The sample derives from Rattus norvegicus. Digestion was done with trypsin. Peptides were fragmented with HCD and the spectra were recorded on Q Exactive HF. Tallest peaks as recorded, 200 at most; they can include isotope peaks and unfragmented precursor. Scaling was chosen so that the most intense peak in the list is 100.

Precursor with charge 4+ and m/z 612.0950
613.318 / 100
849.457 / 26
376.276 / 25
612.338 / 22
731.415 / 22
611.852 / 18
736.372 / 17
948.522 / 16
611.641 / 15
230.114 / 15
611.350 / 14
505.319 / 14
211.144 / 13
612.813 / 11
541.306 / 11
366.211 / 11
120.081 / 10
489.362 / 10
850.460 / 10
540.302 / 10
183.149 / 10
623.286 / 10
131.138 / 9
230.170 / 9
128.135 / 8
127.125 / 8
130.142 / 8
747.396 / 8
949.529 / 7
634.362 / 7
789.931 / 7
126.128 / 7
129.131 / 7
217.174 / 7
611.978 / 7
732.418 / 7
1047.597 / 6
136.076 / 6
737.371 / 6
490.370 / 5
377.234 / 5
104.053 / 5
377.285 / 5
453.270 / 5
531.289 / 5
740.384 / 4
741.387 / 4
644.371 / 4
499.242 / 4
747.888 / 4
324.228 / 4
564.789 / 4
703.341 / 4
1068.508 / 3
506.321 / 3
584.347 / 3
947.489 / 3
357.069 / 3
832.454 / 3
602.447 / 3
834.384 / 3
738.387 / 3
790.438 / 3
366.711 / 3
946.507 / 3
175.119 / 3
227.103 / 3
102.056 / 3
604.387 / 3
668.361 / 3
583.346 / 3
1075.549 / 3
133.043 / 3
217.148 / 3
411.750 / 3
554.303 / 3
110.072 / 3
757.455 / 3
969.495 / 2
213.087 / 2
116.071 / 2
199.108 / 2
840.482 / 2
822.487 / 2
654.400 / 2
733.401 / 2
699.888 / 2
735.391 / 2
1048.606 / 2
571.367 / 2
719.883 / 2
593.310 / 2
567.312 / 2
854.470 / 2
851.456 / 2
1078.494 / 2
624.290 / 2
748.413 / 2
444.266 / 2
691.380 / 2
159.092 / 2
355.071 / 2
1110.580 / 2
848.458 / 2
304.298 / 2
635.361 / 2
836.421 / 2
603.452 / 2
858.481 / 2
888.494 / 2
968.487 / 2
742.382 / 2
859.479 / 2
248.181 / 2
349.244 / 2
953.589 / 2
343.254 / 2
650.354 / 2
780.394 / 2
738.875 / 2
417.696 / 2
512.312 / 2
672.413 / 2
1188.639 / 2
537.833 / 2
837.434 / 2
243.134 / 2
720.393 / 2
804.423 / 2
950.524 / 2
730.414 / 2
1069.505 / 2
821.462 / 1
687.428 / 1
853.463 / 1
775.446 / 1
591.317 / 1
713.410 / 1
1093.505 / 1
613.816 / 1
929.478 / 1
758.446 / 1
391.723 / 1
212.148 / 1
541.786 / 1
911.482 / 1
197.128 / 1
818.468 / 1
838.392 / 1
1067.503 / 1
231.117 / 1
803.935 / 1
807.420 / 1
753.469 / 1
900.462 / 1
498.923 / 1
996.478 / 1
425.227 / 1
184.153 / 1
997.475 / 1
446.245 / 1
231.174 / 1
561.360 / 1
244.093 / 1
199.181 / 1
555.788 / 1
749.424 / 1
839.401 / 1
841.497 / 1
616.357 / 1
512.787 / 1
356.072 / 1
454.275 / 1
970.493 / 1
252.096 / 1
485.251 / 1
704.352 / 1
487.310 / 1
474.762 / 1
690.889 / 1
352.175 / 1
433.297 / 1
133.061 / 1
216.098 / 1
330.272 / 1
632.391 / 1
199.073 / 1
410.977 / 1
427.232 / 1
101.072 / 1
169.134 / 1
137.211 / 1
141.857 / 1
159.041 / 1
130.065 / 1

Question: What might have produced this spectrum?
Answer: (+229.16)-YDDILVVPIIENTPEEK(+229.16)
Match confidence: very high, 99%

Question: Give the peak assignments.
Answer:
849.457	b5
376.276	y1
731.415	y4
736.372	b4
948.522	b6
505.319	y2
366.211	y4++
850.460	b5 iso1
623.286	b3
131.138	reporter ion
230.170	whole tag
128.135	reporter ion
127.125	reporter ion
130.142	reporter ion
949.529	b6 iso1
634.362	y3
126.128	reporter ion
129.131	reporter ion
732.418	y4 iso1
1047.597	b7
136.076	immonium Y
737.371	b4 iso1
453.270	internal-PIIE
324.228	internal-PII
506.321	y2 iso1
366.711	y4++ iso1
946.507	y6
102.056	immonium E
668.361	internal-PIIENT
1075.549	y7
699.888	y10++
1048.606	b7 iso1
567.312	internal-PIIEN
624.290	b3 iso1
691.380	y10-NH3++
635.361	y3 iso1
1188.639	y8
821.462	a5
713.410	y4-H2O
929.478	y6-NH3
231.174	whole tag iso1
616.357	y3-H2O
454.275	internal-PIIE iso1
487.310	y2-H2O
690.889	y10-H2O++
Likely also present: (+229.16)-NAC(+57.02)QMLMILGLEGR/3 at m/z 612.32, with y1 175.119, y5 531.289, y6 644.371, b4 703.341, y7 757.455, b5 834.384, y8 888.494